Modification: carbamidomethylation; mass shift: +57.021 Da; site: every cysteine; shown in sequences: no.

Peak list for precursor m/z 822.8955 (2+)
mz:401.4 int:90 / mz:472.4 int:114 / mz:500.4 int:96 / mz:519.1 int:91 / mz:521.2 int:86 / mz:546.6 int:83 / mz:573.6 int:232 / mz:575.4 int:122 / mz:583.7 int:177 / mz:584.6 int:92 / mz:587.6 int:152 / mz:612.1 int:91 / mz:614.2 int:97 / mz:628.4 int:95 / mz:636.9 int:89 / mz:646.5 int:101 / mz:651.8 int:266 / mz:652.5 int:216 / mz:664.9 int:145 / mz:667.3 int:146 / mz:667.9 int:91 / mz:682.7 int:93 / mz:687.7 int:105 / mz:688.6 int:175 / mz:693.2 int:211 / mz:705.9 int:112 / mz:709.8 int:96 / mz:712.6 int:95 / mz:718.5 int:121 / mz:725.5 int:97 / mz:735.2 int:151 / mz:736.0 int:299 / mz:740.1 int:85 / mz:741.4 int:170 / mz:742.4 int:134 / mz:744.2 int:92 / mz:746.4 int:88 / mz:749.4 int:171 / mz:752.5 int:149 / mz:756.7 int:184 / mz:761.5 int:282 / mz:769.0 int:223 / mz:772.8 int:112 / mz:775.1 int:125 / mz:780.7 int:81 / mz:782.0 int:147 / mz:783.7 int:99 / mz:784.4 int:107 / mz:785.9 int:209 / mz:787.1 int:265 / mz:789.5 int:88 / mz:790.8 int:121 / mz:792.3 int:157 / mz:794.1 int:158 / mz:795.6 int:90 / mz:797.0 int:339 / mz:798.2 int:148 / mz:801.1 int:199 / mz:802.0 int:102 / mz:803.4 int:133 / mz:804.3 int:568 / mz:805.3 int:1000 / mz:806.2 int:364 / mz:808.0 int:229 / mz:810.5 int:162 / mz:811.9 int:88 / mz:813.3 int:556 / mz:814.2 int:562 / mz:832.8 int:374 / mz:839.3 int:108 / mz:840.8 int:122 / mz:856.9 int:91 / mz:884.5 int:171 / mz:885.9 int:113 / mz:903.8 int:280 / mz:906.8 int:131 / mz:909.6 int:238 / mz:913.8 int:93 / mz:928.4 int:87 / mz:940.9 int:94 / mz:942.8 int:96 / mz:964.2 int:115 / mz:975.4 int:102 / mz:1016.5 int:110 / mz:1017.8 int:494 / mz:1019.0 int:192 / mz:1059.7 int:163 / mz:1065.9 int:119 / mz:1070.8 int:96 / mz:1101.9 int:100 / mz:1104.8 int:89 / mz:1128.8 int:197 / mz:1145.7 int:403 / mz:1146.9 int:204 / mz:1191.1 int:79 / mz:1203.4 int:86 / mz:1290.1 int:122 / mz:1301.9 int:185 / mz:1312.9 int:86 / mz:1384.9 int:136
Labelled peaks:
575.4,y5
646.5,y6 +A
761.5,y7 +D
832.8,y8 +A
903.8,y9 +A
1017.8,y10 +N
1145.7,y11 +Q
1301.9,y13 +GV
401.4,b4
500.4,b5 +V
628.4,b6 +Q
884.5,b9 +NAA
1070.8,b11 +DA
1312.9,b13 +EL
725.5,b7-NH3
795.6,b8-H2O
472.4,a5
814.2,parent-H2O²⁺
1146.9,y11+i
Likeliest peptide: DDIGVQNAADAELASR
Assignment confidence: 0.99
Modifications: none
Elemental formula: C66H109N21O28
Theoretical neutral mass: 1643.7751 Da
Precursor mass error: +0.8 ppm
Bonds covered: 10 of 15
Observed mass: 1643.776 Da

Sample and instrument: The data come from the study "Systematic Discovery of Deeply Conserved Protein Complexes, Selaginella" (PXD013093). Origin (species): Selaginella moellendorffii. Recorded for this sample: run type: fraction series; material: green tissue; extract: native protein extract, size exclusion chromatography; fraction: SEC fraction 33. Digestion of the proteins employed trypsin. The instrument in this experiment was Orbitrap Fusion Lumos. Expect fragment mass errors of up to 0.5 m/z.